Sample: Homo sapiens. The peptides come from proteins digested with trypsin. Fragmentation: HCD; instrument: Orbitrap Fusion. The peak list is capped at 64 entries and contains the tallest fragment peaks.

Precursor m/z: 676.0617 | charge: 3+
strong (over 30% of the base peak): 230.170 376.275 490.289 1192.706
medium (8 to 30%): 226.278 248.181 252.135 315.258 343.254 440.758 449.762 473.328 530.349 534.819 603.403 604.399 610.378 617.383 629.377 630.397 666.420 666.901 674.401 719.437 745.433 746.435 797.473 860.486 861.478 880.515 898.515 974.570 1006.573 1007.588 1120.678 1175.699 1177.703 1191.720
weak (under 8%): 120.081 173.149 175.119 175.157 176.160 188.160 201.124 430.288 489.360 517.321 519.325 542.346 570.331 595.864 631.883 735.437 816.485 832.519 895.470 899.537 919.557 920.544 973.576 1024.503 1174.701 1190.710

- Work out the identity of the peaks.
  y(1)	376.275
y(2)	473.328
y(3)	530.349
y(4)	617.383
y(5)	674.401
y(6)	745.433
y(7)	816.485
b(1)	343.254
b(4)	542.346
b(5)	629.377
b(7)	797.473
b(8)	898.515
b(8)-H2O	880.515
b(12)-H2O	1192.706
a(1)	315.258
tag ion	230.170

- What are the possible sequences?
  (+229.16)-LAGASPATVAAAAAGSGPK(+229.16)
Probability: 0.99
Next best: nothing close

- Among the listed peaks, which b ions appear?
  b1, b4, b5, b7 and b8.

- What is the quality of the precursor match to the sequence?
  The computed m/z is 676.0614; the error is therefore +0.4 ppm.

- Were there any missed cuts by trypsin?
  None present.